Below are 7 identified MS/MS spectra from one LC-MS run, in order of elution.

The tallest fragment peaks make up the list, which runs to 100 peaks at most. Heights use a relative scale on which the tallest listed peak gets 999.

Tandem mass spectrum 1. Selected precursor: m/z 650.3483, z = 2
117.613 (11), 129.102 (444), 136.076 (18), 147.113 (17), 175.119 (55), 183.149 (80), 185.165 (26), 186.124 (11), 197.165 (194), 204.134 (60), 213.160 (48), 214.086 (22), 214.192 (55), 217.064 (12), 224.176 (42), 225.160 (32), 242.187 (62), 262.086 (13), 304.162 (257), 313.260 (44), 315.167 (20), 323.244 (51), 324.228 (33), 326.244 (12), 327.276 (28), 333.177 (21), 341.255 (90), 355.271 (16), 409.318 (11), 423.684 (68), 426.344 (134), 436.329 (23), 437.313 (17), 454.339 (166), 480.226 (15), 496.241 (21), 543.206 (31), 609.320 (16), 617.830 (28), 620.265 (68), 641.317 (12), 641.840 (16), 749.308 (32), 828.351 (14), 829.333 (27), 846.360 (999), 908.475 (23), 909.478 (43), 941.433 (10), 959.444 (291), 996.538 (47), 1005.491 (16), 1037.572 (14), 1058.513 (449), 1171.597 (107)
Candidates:
* KIVLPESNDER, probability 0.99
Modifications: none
Precursor mass error: -0.8 ppm
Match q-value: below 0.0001
Source protein: Phosphate acetyltransferase (pta, A0AA86DY27)
Measured neutral mass: 1298.682 Da
Order not fixed by the main ion series: S7-D9
Fragment annotation:
- 175.12: y1
- 185.17: int(IV-CO)
- 213.16: int(IV)
- 214.19: a2
- 224.18: b2-H2O
- 225.16: b2-NH3
- 242.19: b2
- 304.16: y2
- 313.26: a3
- 323.24: b3-H2O
- 324.23: b3-NH3
- 326.24: int(IVL)
- 341.26: b3
- 423.68: y7 2+
- 426.34: a4
- 436.33: b4-H2O
- 437.31: b4-NH3
- 454.34: b4
- 480.23: y8 2+
- 543.21: int(PESND)
- 620.27: y5
- 641.84: parent-NH3 2+
- 749.31: y6
- 828.35: y7-H2O
- 829.33: y7-NH3
- 846.36: y7
- 941.43: y8-H2O
- 959.44: y8
- 996.54: b9
- 1058.51: y9
- 1171.60: y10

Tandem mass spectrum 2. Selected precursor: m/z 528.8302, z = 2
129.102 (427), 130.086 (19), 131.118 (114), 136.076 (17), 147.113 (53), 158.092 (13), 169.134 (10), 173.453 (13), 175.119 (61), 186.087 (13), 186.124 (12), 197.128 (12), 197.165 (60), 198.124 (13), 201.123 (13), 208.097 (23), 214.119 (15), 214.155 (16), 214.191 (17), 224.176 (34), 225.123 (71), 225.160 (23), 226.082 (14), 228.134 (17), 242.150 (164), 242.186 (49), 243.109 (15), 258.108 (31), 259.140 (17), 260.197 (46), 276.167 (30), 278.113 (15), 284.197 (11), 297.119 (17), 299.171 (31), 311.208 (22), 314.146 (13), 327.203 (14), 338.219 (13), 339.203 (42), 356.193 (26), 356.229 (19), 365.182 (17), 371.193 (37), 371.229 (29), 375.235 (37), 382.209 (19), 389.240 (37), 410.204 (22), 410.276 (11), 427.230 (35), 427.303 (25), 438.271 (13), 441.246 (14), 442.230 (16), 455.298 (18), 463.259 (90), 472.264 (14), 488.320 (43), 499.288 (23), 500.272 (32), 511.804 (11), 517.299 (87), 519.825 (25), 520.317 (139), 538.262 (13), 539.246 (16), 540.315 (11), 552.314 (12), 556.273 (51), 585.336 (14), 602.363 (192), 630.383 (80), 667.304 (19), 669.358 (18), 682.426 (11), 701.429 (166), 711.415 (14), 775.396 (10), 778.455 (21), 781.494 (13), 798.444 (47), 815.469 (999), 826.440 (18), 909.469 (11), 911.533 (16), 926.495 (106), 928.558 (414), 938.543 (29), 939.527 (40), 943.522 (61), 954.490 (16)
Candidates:
* KLNVNLVTR, probability 0.99
Modifications: none
Precursor mass error: +0.7 ppm
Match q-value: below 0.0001
Measured neutral mass: 1055.646 Da
Order not fixed by the main ion series: none
Fragment annotation:
- 158.09: y1-NH3
- 175.12: y1
- 186.12: int(NV-CO)
- 201.12: int(VT)
- 214.12: int(NV)
- 214.19: a2
- 224.18: b2-H2O
- 225.16: b2-NH3
- 228.13: int(LN)
- 242.19: b2
- 259.14: y2-NH3
- 276.17: y2
- 327.20: int(LNV)
- 338.22: b3-H2O
- 339.20: b3-NH3
- 356.23: b3
- 375.24: y3
- 427.30: a4
- 438.27: b4-NH3
- 441.25: int(LNVN)
- 455.30: b4
- 488.32: y4
- 519.83: parent-H2O 2+
- 520.32: parent-NH3 2+
- 552.31: b5-NH3
- 585.34: y5-NH3
- 602.36: y5
- 682.43: b6
- 701.43: y6
- 781.49: b7
- 798.44: y7-NH3
- 815.47: y7
- 911.53: y8-NH3
- 928.56: y8
Further peaks fit a co-eluting peptide: IQNAIQEIK, 2+, precursor 528.81. Ions: y1 147.11, b2 242.15, y2 260.20, b3 356.19, y3 389.24, b4 427.23, y4 517.30, b5 540.32, y5 630.38, y8 943.52

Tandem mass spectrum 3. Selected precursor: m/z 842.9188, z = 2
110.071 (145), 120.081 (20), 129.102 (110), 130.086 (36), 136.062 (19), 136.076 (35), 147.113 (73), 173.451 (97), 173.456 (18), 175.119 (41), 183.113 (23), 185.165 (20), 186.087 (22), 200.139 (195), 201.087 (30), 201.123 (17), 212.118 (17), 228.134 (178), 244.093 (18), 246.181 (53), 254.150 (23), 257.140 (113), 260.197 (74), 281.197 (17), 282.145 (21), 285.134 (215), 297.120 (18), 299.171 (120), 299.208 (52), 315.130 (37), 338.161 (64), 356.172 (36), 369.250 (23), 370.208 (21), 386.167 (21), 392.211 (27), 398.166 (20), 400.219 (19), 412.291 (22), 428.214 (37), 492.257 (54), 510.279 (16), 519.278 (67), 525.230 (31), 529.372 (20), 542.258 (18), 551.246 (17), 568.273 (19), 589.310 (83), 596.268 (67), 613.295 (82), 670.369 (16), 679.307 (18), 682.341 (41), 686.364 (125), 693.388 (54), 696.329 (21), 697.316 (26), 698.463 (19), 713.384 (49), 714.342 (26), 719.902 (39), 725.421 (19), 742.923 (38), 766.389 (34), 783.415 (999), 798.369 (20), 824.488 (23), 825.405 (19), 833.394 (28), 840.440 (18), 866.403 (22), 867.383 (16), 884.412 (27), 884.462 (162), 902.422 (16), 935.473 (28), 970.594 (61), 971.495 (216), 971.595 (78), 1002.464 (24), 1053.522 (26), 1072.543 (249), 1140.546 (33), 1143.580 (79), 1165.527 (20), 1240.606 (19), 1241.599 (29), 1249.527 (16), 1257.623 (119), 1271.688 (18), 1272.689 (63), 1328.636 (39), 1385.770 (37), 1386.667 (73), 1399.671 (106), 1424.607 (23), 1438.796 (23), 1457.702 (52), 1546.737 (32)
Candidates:
* NLAENATSTPPPPGYR, probability 0.99
Modifications: none
Precursor mass error: +0.8 ppm
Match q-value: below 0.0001
Source protein: YcfJ-like protein (SMUL_2279, A0AA86APL3)
Measured neutral mass: 1683.823 Da
Order not fixed by the main ion series: N1-L2, P13-Y15
Fragment annotation:
- 136.08: imm. Y
- 175.12: y1
- 186.09: int(NA)
- 200.14: a2
- 201.09: int(AE)
- 228.13: b2
- 244.09: int(EN)
- 282.15: b3-NH3
- 297.12: int(AEN-H2O)
- 299.17: b3
- 315.13: int(AEN)
- 386.17: int(AENA)
- 400.22: a4
- 428.21: b4
- 492.26: y4
- 525.23: b5-NH3
- 542.26: b5
- 589.31: y5
- 596.27: b6-NH3
- 613.30: b6
- 686.36: y6
- 696.33: b7-H2O
- 697.32: b7-NH3
- 714.34: b7
- 766.39: y7-NH3
- 783.42: y7
- 884.41: b9-H2O
- 884.46: y8
- 902.42: b9
- 971.50: y9
- 1072.54: y10
- 1143.58: y11
- 1240.61: y12-NH3
- 1241.60: y12-NH3 13C
- 1257.62: y12
- 1386.67: y13
- 1457.70: y14

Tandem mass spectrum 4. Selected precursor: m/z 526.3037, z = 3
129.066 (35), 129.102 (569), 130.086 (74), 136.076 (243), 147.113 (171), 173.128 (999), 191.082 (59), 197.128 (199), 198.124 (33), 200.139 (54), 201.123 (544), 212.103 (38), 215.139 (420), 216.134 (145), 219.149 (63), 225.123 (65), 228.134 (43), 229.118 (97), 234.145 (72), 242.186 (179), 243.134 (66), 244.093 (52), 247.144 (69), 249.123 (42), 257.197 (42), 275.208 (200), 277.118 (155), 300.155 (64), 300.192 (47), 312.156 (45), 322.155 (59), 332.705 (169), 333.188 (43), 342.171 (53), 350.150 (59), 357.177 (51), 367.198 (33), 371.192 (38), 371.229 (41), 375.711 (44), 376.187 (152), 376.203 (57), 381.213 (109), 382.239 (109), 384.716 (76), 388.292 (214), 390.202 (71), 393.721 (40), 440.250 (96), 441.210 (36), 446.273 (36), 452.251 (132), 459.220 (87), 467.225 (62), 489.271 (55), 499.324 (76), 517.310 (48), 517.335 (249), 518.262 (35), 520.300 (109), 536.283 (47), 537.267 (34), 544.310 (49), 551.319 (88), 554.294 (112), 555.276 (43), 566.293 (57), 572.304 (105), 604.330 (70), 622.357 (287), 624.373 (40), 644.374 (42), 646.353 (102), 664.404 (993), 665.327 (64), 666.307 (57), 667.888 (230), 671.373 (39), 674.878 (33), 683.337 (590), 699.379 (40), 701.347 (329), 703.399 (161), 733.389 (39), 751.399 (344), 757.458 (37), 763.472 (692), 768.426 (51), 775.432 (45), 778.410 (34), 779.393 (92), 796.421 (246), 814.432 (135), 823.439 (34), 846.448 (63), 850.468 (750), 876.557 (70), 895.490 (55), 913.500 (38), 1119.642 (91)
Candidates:
* EISKNEIVFELKK, probability 0.99
Modifications: none
Precursor mass error: +1.3 ppm
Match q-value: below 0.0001
Source protein: AMP-binding protein (SMUL_1978, A0AA86DYI0)
Measured neutral mass: 1575.889 Da
Order not fixed by the main ion series: E1-I2
Fragment annotation:
- 129.10: y1-H2O
- 130.09: y1-NH3
- 147.11: y1
- 198.12: int(SK-H2O)
- 215.14: a2
- 216.13: int(SK)
- 219.15: int(VF-CO)
- 225.12: b2-H2O
- 242.19: int(LK)
- 243.13: b2
- 244.09: int(NE)
- 247.14: int(VF)
- 249.12: int(FE-CO)
- 257.20: y2-H2O
- 275.21: y2
- 277.12: int(FE)
- 312.16: b3-H2O
- 332.71: y5 2+
- 342.17: b6-H2O 2+
- 357.18: int(NEI)
- 371.23: int(ELK)
- 376.19: int(VFE)
- 382.24: y6 2+
- 388.29: y3
- 390.20: int(FEL)
- 440.25: b4-H2O
- 459.22: int(SKNE)
- 489.27: int(EIVF)
- 499.32: y4-H2O
- 517.34: y4
- 520.30: parent-H2O 3+
- 544.31: a5
- 551.32: y9-H2O 2+
- 554.29: b5-H2O
- 555.28: b5-NH3
- 572.30: b5
- 624.37: y10 2+
- 664.40: y5
- 667.89: y11 2+
- 683.34: b6-H2O
- 701.35: b6
- 763.47: y6
- 796.42: b7-H2O
- 814.43: b7
- 876.56: y7
- 895.49: b8-H2O
- 913.50: b8
- 1119.64: y9
Further peaks fit a co-eluting peptide: TVVEAVAFSK, 2+, precursor 525.79. Ions: b2 201.12, y2 234.15, b3 300.19, y3 381.21, y4 452.25, y6 622.36, y7 751.40, y8 850.47

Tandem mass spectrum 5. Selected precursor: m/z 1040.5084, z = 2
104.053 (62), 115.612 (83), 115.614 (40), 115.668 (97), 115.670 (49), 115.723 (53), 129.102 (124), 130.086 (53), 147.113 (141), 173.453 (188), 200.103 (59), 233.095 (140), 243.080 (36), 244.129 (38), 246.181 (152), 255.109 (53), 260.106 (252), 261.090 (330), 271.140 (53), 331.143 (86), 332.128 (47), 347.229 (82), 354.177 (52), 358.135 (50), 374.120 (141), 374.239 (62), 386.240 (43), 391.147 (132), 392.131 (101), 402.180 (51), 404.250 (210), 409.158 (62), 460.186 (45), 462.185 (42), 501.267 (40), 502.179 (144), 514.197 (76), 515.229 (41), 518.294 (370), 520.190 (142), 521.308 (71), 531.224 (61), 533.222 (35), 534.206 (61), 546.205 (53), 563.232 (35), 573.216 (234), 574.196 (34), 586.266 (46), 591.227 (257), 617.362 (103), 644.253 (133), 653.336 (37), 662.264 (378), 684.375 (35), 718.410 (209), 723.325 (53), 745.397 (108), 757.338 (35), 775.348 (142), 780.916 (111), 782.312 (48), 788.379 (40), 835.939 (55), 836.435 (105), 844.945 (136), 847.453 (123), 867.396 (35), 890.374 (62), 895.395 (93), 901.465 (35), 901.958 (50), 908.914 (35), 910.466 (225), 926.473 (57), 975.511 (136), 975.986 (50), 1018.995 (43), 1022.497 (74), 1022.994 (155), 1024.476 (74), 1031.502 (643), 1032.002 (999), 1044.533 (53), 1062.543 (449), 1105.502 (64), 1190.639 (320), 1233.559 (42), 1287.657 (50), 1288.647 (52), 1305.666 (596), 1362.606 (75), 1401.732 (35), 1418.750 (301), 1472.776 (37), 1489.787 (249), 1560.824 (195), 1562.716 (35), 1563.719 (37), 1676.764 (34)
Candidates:
* EMMQAAIDKSQETVNGTVK, probability 0.99
Modifications: none
Precursor mass error: +2.2 ppm
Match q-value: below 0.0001
Source protein: Argininosuccinate synthase (argG, A0AA86ANM8)
Measured neutral mass: 2079.002 Da
Order not fixed by the main ion series: none
Fragment annotation:
- 104.05: imm. M
- 129.10: y1-H2O
- 130.09: y1-NH3
- 147.11: y1
- 200.10: int(QA)
- 233.10: a2
- 243.08: b2-H2O
- 244.13: int(DK)
- 246.18: y2
- 260.11: int(MQ)
- 261.09: b2
- 271.14: int(QAA)
- 331.14: int(MQA)
- 347.23: y3
- 374.12: b3-H2O
- 386.24: y4-H2O
- 391.15: int(MMQ)
- 392.13: b3
- 402.18: int(MQAA)
- 404.25: y4
- 462.19: int(MMQA)
- 501.27: y5-NH3
- 502.18: b4-H2O
- 518.29: y5
- 520.19: b4
- 563.23: a5
- 573.22: b5-H2O
- 574.20: b5-NH3
- 591.23: b5
- 617.36: y6
- 644.25: b6-H2O
- 653.34: y12 2+
- 662.26: b6
- 718.41: y7
- 723.33: b13-H2O 2+
- 745.40: y14 2+
- 757.34: b7-H2O
- 775.35: b7
- 780.92: y15 2+
- 835.94: y16-H2O 2+
- 836.44: y16-NH3 2+
- 844.95: y16 2+
- 847.45: y8
- 867.40: b16 2+
- 890.37: b8
- 901.47: y17-H2O 2+
- 901.96: y17-NH3 2+
- 908.91: b17-H2O 2+
- 910.47: y17 2+
- 975.51: y9
- 975.99: y18 2+
- 1031.50: parent-H2O 2+
- 1032.00: parent-NH3 2+
- 1044.53: y10-H2O
- 1062.54: y10
- 1105.50: b10
- 1190.64: y11
- 1233.56: b11
- 1287.66: y12-H2O
- 1288.65: y12-NH3
- 1305.67: y12
- 1362.61: b12
- 1401.73: y13-NH3
- 1418.75: y13
- 1489.79: y14
- 1560.82: y15
- 1562.72: b14
- 1563.72: b14 13C
- 1676.76: b15

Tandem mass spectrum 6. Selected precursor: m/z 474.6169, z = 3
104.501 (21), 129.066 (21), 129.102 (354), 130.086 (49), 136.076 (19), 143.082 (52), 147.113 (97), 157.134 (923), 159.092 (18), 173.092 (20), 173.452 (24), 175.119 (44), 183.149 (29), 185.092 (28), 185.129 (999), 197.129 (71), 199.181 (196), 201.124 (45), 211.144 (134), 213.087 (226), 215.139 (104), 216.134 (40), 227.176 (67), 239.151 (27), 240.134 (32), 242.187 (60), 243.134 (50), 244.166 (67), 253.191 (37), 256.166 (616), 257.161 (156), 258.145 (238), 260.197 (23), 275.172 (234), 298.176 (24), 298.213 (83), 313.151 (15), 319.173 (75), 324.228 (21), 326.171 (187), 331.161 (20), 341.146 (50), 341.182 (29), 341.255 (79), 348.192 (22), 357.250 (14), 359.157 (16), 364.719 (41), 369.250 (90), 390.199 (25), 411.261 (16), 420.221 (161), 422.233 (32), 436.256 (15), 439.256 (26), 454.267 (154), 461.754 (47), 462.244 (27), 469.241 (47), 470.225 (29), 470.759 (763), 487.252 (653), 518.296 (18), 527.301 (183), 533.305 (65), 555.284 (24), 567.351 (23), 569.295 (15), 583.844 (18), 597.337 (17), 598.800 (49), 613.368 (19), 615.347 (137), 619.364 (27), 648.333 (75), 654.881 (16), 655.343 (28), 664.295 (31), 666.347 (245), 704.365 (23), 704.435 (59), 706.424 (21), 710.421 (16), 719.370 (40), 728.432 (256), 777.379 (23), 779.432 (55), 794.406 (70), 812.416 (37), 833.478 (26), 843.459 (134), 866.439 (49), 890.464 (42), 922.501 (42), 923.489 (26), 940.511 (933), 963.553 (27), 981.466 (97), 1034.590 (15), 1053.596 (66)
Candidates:
* LAALLPDIKPDQK, probability 0.99
Modifications: none
Precursor mass error: -0.1 ppm
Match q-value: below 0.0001
Source protein: Rhodanese domain-containing protein (SMUL_0902, A0AA86AL17)
Measured neutral mass: 1420.829 Da
Order not fixed by the main ion series: none
Fragment annotation:
- 129.10: y1-H2O
- 130.09: y1-NH3
- 143.08: int(AA)
- 147.11: y1
- 157.13: a2
- 183.15: int(LP-CO)
- 185.09: int(PD-CO)
- 185.13: b2
- 199.18: int(LL-CO)
- 211.14: int(LP)
- 213.09: int(PD)
- 227.18: int(LL)
- 242.19: int(IK)
- 256.17: b3
- 257.16: y2-H2O
- 258.15: y2-NH3
- 275.17: y2
- 298.21: int(ALL)
- 324.23: int(LLP)
- 326.17: int(LPD)
- 341.15: int(PDQ)
- 341.18: int(KPD)
- 341.26: a4
- 364.72: y6 2+
- 369.25: b4
- 390.20: y3
- 422.23: y7 2+
- 439.26: int(LLPD)
- 454.27: int(PDIK)
- 461.75: y8-H2O 2+
- 462.24: y8-NH3 2+
- 469.24: y4-H2O
- 470.23: y4-NH3
- 470.76: y8 2+
- 487.25: y4
- 518.30: y9-H2O 2+
- 527.30: y9 2+
- 583.84: y10 2+
- 597.34: y5-H2O
- 615.35: y5
- 619.36: y11 2+
- 654.88: y12 2+
- 666.35: int(PDIKPD)
- 710.42: y6-H2O
- 728.43: y6
- 843.46: y7
- 922.50: y8-H2O
- 923.49: y8-NH3
- 940.51: y8
- 1053.60: y9

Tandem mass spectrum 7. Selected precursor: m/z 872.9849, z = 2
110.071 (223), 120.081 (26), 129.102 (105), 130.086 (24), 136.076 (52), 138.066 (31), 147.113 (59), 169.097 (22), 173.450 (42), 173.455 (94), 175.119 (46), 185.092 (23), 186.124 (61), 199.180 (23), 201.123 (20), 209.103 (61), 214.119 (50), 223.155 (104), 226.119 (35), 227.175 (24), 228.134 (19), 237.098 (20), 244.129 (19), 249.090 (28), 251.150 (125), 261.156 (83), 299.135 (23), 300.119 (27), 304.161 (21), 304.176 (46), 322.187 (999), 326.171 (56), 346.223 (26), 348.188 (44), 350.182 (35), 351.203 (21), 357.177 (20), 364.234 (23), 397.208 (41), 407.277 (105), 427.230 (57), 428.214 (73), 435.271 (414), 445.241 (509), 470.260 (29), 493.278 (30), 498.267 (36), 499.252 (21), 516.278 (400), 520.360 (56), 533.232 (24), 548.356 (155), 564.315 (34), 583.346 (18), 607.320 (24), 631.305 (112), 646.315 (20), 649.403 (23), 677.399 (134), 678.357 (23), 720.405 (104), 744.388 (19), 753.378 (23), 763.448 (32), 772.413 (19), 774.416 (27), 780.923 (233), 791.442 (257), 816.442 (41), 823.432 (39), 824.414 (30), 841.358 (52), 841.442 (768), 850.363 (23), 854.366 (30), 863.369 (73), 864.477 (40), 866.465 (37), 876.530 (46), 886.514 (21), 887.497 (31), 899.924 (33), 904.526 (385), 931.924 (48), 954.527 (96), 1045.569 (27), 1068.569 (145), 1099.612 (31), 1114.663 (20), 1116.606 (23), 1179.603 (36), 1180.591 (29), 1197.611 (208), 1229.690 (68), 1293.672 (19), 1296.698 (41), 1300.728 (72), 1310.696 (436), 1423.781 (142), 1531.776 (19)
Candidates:
* IAHILENIPLDAPSNK, probability 0.99
Modifications: none
Precursor mass error: +1.9 ppm
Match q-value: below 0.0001
Source protein: Methyl-accepting chemotaxis protein (SMUL_2178, A0AA86AMH6)
Measured neutral mass: 1743.955 Da
Order not fixed by the main ion series: none
Fragment annotation:
- 110.07: imm. H
- 129.10: y1-H2O
- 130.09: y1-NH3
- 147.11: y1
- 169.10: int(AP)
- 185.09: int(PS)
- 199.18: int(IL-CO)
- 209.10: int(AH)
- 223.16: int(HI-CO)
- 227.18: int(IL)
- 228.13: int(NI)
- 244.13: y2-NH3
- 251.15: int(HI)
- 261.16: y2
- 299.14: int(PSN)
- 304.18: b3-H2O
- 322.19: b3
- 326.17: int(PLD)
- 348.19: y3
- 357.18: int(LEN)
- 364.23: int(HIL)
- 397.21: int(PLDA)
- 407.28: a4
- 427.23: y4-H2O
- 428.21: y4-NH3
- 435.27: b4
- 445.24: y4
- 470.26: int(ILEN)
- 493.28: int(HILE)
- 498.27: y5-H2O
- 499.25: y5-NH3
- 516.28: y5
- 520.36: a5
- 548.36: b5
- 631.31: y6
- 649.40: a6
- 677.40: b6
- 744.39: y7
- 763.45: a7
- 772.41: y14-NH3 2+
- 774.42: b7-NH3
- 780.92: y14 2+
- 791.44: b7
- 816.44: y15 2+
- 823.43: y8-H2O
- 824.41: y8-NH3
- 841.44: y8
- 864.48: parent-NH3 2+
- 876.53: a8
- 886.51: b8-H2O
- 887.50: b8-NH3
- 904.53: b8
- 954.53: y9
- 1068.57: y10
- 1114.66: b10
- 1179.60: y11-H2O
- 1180.59: y11-NH3
- 1197.61: y11
- 1229.69: b11
- 1293.67: y12-NH3
- 1300.73: b12
- 1310.70: y12
- 1423.78: y13

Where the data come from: Species listed for the study: Sulfurospirillum multivorans and Sulfurospirillum cavolei NBRC 109482. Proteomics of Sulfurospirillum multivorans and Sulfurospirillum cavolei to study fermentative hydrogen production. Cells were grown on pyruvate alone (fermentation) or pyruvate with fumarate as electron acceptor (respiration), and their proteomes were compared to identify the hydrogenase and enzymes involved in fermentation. Digestion of the proteins employed trypsin. Fragmentation by HCD; spectra measured on Orbitrap Fusion.